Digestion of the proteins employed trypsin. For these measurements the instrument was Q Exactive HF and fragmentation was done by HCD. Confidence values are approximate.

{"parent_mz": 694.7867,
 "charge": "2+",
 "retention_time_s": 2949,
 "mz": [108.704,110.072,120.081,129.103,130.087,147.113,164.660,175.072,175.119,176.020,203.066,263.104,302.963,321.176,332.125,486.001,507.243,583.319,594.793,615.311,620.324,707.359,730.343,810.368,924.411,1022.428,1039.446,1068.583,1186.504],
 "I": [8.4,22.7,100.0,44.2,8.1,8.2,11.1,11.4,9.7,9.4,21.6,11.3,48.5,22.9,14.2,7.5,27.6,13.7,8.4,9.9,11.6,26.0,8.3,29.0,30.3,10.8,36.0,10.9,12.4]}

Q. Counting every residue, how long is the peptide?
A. 13 residues long.

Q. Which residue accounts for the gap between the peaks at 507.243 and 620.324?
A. Observed 113.081, residue mass 113.084, matched to leucine or isoleucine (L/I).

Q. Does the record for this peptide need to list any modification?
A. Modifications to report: none.

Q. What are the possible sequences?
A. DSFDNCSLGESSK (confidence 0.99)

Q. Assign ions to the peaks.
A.
m/z 147.113: y_1
m/z 321.176: y_3
m/z 507.243: y_5
m/z 620.324: y_6
m/z 707.359: y_7
m/z 810.368: y_8
m/z 924.411: y_9
m/z 1039.446: y_10
m/z 1186.504: y_11
m/z 203.066: b_2
m/z 129.103: y_1-H2O
m/z 130.087: y_1-NH3
m/z 332.125: b_3-H2O
m/z 175.072: a_2
m/z 263.104: internal FD
m/z 120.081: Imm-F

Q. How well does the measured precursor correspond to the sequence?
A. A theoretical m/z of 694.7854 puts the error at +1.9 ppm.

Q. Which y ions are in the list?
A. y1, y3, y5, y6, y7, y8, y9, y10 and y11.

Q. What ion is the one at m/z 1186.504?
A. The peak at m/z 1186.504 belongs to y_11, i.e. the last 11 residues (FDNCSLGESSK), charge 1+.

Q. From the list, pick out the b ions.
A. b2.